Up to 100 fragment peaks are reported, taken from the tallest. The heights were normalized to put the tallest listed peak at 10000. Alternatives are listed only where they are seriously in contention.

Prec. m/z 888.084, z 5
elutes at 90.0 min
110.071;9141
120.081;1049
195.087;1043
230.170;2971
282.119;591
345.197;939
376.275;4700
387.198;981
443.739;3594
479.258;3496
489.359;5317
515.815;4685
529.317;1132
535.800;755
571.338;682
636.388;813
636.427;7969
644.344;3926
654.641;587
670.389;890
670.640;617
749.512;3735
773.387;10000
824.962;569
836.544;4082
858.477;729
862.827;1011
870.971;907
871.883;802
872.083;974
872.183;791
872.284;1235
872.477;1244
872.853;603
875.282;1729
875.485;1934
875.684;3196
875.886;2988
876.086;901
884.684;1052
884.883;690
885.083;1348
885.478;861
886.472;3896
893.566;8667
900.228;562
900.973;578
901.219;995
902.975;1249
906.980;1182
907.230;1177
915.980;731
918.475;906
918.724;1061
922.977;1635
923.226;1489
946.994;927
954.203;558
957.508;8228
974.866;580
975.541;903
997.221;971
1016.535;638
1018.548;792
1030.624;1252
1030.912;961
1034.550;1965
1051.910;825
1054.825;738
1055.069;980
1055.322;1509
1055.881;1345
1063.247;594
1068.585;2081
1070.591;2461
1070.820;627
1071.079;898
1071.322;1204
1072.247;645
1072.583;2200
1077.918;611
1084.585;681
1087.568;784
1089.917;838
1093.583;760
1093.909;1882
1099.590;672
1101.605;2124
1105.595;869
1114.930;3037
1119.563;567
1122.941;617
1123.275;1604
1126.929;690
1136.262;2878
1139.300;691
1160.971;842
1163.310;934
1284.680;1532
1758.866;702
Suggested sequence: [TMT6plex]-DLADELALVDVMEDK[TMT6plex]LK[TMT6plex]GEMM[Oxidation]DLQHGSLFLK[TMT6plex]
Estimated confidence: low, 45%
Other contenders: [TMT6plex]-DLADELALVDVMEDK[TMT6plex]LK[TMT6plex]GEM[Oxidation]MDLQHGSLFLK[TMT6plex] [low, 40%]; [TMT6plex]-DLADELALVDVM[Oxidation]EDK[TMT6plex]LK[TMT6plex]GEMMDLQHGSLFLK[TMT6plex] [very low, 10%]
The fragments leave the site open.
Source protein: L-lactate dehydrogenase A chain (Ldha, P06151); Location: 43-73; Protein's organism: Mus musculus
Explained peaks, taking the likeliest candidate: y1 at 376.275, y2 at 489.359, y3 at 636.427, y4 at 749.512, y5 at 836.544, y6 at 893.566, y7 at 1030.624, y7²⁺ at 515.815, y9²⁺ at 636.388, y19³⁺ at 974.866, y20³⁺ at 1018.548, y22³⁺ at 1089.917, y23³⁺ at 1122.941, b1 at 345.197, b3 at 529.317, b4 at 644.344, b5 at 773.387, b6 at 886.472, b7 at 957.508, b8 at 1070.591, b10 at 1284.680, b14 at 1758.866, b17³⁺ at 862.827, b22³⁺ at 1055.881, b23³⁺ at 1093.583, b24³⁺ at 1136.262, a6 at 858.477, precursor-CH4SO⁵⁺ at 875.282, precursor-NH3⁵⁺ at 884.684, internal HG at 195.087, internal HGS at 282.119, Imm-H at 110.071, Imm-F at 120.081, cleaved tag at 230.170, precursor-CH4SO⁵⁺ 13C at 875.485, precursor-CH4SO⁵⁺ 13C2 at 875.684, precursor-CH4SO⁵⁺ 13C3 at 875.886, precursor-NH3⁵⁺ 13C at 884.883, precursor-NH3⁵⁺ 13C2 at 885.083, b23³⁺ 13C at 1093.909, y23³⁺ 13C at 1123.275

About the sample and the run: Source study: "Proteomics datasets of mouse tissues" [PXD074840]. The sample is from Mus musculus. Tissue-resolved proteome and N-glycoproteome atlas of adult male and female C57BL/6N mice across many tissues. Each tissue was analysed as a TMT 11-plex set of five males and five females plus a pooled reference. Sample conditions: strain: C57BL/6N; sex: male and female mixed in TMT set. The peptides result from digestion with trypsin. Fragmentation by HCD; spectra measured on Orbitrap Exploris 240.